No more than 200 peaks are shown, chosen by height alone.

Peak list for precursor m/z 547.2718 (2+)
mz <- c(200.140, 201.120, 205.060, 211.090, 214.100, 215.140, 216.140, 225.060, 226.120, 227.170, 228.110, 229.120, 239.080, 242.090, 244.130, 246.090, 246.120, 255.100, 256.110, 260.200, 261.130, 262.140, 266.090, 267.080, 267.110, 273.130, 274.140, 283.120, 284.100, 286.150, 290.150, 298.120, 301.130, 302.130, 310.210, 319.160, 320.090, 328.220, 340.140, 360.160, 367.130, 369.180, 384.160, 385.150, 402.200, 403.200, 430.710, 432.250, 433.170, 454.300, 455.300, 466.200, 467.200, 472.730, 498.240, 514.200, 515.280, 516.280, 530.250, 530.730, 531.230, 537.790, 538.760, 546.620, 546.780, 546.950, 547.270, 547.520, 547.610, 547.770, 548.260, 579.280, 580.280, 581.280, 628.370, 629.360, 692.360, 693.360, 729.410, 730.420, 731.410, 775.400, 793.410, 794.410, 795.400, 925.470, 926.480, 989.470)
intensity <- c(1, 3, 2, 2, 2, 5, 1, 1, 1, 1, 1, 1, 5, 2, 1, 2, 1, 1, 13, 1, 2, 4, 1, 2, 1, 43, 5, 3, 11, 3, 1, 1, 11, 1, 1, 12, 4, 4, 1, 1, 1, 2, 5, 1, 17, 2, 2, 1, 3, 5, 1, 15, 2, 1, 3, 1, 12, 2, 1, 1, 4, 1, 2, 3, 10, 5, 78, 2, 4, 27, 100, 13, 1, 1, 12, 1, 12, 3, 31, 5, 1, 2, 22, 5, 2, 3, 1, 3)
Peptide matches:
1) NWTLIM(+15.99)GDK	0.99
Chemical formula: C48H76N12O15S
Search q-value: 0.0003
Specificity: one end was not made by the enzyme
Fragment ions:
215.140: int TL
244.130: y2-H2O
262.140: y2
273.130: a2
283.120: b2-H2O
284.100: b2-NH3
301.130: b2
302.130: b2 isotope
310.210: int TLI-H2O
319.160: y3
320.090: int M(+15.99)GD
328.220: int TLI
384.160: b3-H2O
385.150: b3-NH3
402.200: y4-CH4SO
403.200: y4-CH4SO isotope
466.200: y4
467.200: y4 isotope
498.240: b4-NH3
515.280: y5-CH4SO
516.280: y5-CH4SO isotope
538.760: p-NH3²⁺
547.270: p²⁺
547.770: p²⁺ isotope
579.280: y5
580.280: y5 isotope
628.370: y6-CH4SO
692.360: y6
693.360: y6 isotope
729.410: y7-CH4SO
730.420: y7-CH4SO isotope
775.400: y7-H2O
793.410: y7
794.410: y7 isotope

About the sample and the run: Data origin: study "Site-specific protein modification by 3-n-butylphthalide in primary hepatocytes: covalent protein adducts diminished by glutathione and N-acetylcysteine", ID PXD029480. Species: Rattus norvegicus. enzyme=trypsin. Acquisition was done on Q Exactive HF-X.